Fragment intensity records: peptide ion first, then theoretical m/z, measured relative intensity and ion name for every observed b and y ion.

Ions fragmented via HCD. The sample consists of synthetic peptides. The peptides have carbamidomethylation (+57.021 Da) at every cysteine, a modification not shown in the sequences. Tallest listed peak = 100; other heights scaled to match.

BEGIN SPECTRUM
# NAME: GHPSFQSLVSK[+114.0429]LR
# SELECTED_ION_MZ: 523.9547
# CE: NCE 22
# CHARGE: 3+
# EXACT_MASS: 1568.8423
[617.373, 100] y4
[716.441, 82] y5
[688.388, 81] y11^2
[741.331, 32] b7
[195.088, 31] b2
[854.416, 31] b8
[427.711, 23] b8^2
[358.724, 21] y5^2
[477.246, 19] b9^2
[530.341, 16] y3
[371.169, 15] b7^2
[288.203, 13] y2
[309.190, 11] y4^2
[829.525, 11] y6
[916.557, 9] y7
[327.653, 8] b6^2
[415.266, 8] y6^2
[654.299, 8] b6
[175.119, 6] y1
[520.762, 5] b10^2
[641.831, 5] b11^2
[953.484, 5] b9
[458.782, 3] y7^2
[526.241, 3] b5
[698.373, 3] b12^2
[265.674, 1] y3^2
[379.172, 1] b4
END SPECTRUM

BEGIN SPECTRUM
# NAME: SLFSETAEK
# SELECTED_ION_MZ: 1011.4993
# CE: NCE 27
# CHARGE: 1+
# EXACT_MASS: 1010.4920
[448.240, 100] y4
[664.315, 60] y6
[811.383, 51] y7
[347.193, 41] y3
[865.394, 38] b8
[736.351, 30] b7
[665.314, 27] b6
[577.283, 25] y5
[348.192, 15] b3
[564.266, 12] b5
[276.155, 9] y2
[201.123, 8] b2
[435.224, 8] b4
[147.113, 4] y1
[924.467, 3] y8
END SPECTRUM

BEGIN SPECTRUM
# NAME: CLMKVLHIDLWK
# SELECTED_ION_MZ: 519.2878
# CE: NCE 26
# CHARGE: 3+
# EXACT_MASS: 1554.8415
[641.871, 100] y10^2
[674.387, 46] y5
[274.122, 31] b2
[441.738, 31] b7^2
[555.794, 31] b9^2
[147.113, 23] y1
[406.227, 23] y6^2
[561.303, 23] y4
[576.350, 23] y9^2
[612.336, 23] b10^2
[811.446, 23] y6
[446.276, 15] y3
[698.413, 15] y11^2
[705.375, 15] b11^2
[745.410, 15] b6
END SPECTRUM

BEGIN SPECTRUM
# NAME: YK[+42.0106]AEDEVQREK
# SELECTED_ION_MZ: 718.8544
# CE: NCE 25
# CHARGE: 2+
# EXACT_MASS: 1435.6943
[1103.533, 100] y9
[334.176, 57] b2
[637.323, 30] y10^2
[788.426, 28] y6
[1032.496, 23] y8
[405.213, 19] b3
[903.453, 19] y7
[649.283, 18] b5
[560.315, 12] y4
[645.802, 12] b10^2
[1290.596, 11] b10
[552.270, 10] y9^2
[432.257, 9] y3
[534.256, 9] b4
[659.383, 8] y5
[147.113, 3] y1
[581.280, 2] b9^2
[877.394, 2] b7
[1161.553, 2] b9
END SPECTRUM

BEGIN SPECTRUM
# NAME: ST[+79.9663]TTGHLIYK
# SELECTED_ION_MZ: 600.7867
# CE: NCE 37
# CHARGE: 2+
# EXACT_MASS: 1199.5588
[310.176, 100] y2
[147.113, 63] y1
[831.472, 41] y7
[730.425, 38] y6
[423.260, 22] y3
[932.520, 19] y8
[673.403, 12] y5
[365.716, 5] y6^2
[416.240, 5] y7^2
[269.053, 4] b2
[337.205, 3] y5^2
END SPECTRUM

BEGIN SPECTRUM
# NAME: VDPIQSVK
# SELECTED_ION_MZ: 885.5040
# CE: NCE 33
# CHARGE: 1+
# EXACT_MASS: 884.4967
[671.409, 100] y6
[461.272, 24] y4
[312.155, 16] b3
[333.213, 16] y3
[425.239, 11] b4
[640.330, 10] b6
[553.298, 8] b5
[786.436, 6] y7
[147.113, 5] y1
[574.356, 4] y5
[739.398, 4] b7
[246.181, 3] y2
[215.103, 2] b2
END SPECTRUM

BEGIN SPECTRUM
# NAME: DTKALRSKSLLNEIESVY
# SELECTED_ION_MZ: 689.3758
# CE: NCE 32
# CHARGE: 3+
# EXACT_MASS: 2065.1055
[182.081, 100] y1
[728.910, 47] b13^2
[893.489, 31] b16^2
[785.452, 26] b14^2
[849.973, 19] b15^2
[281.150, 13] y2
[943.023, 10] b17^2
[217.082, 8] b2
[664.388, 6] b12^2
[772.431, 5] b7
[416.214, 4] b4
[529.298, 4] b5
[607.367, 4] b11^2
[685.399, 3] b6
[550.825, 2] b10^2
[900.526, 2] b8
[925.523, 2] y16^2
[1100.642, 2] b10
[1213.726, 2] b11
[368.182, 1] y3
END SPECTRUM

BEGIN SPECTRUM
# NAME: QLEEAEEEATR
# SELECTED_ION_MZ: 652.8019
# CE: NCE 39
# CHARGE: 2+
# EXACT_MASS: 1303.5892
[805.369, 100] y7
[1063.454, 97] y9
[605.289, 68] y5
[934.411, 67] y8
[734.332, 66] y6
[476.246, 56] y4
[175.119, 54] y1
[347.204, 52] y3
[276.167, 18] y2
[1176.538, 16] y10
[242.150, 15] b2
[371.193, 9] b3
END SPECTRUM

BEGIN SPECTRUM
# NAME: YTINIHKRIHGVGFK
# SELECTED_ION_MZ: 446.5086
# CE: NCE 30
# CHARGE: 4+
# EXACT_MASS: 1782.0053
[540.655, 100] y14^3
[506.972, 88] y13^3
[703.412, 85] y12^2
[589.849, 44] y10^2
[469.277, 40] y12^3
[147.113, 26] y1
[646.391, 23] y11^2
[521.319, 22] y9^2
[265.118, 14] b2
[351.203, 11] y3
[431.263, 9] y11^3
[393.568, 8] y10^3
[457.272, 8] y8^2
[450.271, 5] y4
[294.181, 4] y2
[644.352, 4] y6
[759.954, 4] y13^2
[305.184, 2] y8^3
[478.277, 2] b12^3
[745.423, 2] b13^2
[757.436, 2] y7
[322.679, 1] y6^2
[497.284, 1] b13^3
[605.329, 1] b5
[638.867, 1] b10^2
[913.537, 1] y8
[1041.632, 1] y9
END SPECTRUM